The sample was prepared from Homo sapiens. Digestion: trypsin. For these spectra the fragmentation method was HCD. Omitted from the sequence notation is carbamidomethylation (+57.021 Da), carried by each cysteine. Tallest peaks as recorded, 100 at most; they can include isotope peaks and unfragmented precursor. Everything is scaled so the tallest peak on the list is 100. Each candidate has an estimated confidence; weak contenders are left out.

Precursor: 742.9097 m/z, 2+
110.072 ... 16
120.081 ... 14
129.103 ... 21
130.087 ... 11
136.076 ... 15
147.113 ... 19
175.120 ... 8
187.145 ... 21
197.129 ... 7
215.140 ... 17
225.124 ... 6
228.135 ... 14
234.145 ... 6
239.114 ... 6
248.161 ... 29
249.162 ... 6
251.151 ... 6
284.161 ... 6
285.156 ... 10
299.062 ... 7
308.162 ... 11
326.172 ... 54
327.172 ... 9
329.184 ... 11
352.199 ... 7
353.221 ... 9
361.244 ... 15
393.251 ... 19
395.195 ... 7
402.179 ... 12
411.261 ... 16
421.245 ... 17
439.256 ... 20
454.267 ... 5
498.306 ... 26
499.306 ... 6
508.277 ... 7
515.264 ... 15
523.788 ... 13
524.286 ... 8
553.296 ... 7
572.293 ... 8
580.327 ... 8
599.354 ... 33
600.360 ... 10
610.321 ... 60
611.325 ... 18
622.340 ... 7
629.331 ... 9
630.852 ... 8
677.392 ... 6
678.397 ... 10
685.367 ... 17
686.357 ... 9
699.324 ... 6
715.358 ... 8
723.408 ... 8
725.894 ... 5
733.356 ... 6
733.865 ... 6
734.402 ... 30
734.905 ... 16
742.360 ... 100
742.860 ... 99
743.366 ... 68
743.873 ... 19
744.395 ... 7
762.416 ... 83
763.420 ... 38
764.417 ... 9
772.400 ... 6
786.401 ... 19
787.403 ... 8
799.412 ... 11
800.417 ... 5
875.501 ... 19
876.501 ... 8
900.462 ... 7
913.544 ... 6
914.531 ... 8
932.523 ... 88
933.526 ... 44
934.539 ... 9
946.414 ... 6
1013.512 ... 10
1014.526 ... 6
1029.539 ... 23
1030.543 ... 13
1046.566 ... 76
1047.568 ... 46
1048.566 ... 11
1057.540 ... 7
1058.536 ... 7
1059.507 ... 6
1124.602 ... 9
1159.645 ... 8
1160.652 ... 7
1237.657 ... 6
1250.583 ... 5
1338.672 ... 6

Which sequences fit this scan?
[Gln->pyro-Glu]-QLTLNGIYTHITK [99%]

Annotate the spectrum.
110.072	Imm-H
129.103	y1-H2O
130.087	y1-NH3
136.076	Imm-Y
147.113	y1
187.145	LT-CO internal
197.129	a2
215.140	LT internal
225.124	b2
228.135	LN internal
239.114	TH internal
248.161	y2
249.162	y2 iso1
251.151	HI internal
285.156	LNG internal
308.162	b3-H2O
326.172	b3
327.172	b3 iso1
329.184	TLN internal
352.199	THI internal
361.244	y3
402.179	YTH internal
411.261	a4
421.245	b4-H2O
439.256	b4
498.306	y4
499.306	y4 iso1
515.264	IYTH internal
523.788	y9^2
524.286	y9^2 iso1
553.296	b5
580.327	y10^2
599.354	y5
600.360	y5 iso1
610.321	b6
611.325	b6 iso1
622.340	y11-NH3^2
630.852	y11^2
678.397	y12-H2O^2
723.408	b7
734.402	precursor-NH3^2
734.905	precursor-NH3^2 iso1
762.416	y6
763.420	y6 iso1
764.417	y6 iso2
875.501	y7
876.501	y7 iso1
932.523	y8
933.526	y8 iso1
1029.539	y9-NH3
1030.543	y9-NH3 iso1
1046.566	y9
1047.568	y9 iso1
1048.566	y9 iso2
1159.645	y10
1160.652	y10 iso1
1237.657	b11

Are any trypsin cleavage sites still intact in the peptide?
No.

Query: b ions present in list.
b2, b3, b4, b5, b6, b7 and b11.